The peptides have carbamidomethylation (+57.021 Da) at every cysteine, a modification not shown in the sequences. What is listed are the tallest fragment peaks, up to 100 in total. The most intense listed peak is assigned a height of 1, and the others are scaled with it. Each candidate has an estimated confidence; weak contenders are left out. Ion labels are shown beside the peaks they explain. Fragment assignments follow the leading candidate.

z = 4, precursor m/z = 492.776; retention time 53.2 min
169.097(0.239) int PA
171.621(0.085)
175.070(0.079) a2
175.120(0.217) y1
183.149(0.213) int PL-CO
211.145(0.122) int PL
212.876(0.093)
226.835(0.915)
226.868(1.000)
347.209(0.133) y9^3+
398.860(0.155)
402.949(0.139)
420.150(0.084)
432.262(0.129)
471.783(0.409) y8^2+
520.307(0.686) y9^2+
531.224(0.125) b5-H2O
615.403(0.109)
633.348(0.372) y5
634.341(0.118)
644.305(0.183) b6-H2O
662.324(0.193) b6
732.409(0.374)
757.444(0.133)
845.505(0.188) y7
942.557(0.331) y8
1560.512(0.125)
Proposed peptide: DSMKSIVPAPPLVACVKR (prob. 90%)
Calculated monoisotopic mass: 1967.0696 Da
Explained intensity: 50%
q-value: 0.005
Residues the ladder does not order: D1-I6, V7-A9, L12-V13, A14-K17

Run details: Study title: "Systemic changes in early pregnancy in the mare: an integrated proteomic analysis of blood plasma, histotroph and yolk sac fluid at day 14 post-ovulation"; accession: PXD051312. Sample organism: Equus caballus. Conditions of this sample: health: non-pregnant; time: day 14 post-ovulation. The proteins were cleaved with trypsin. Fragmentation: HCD.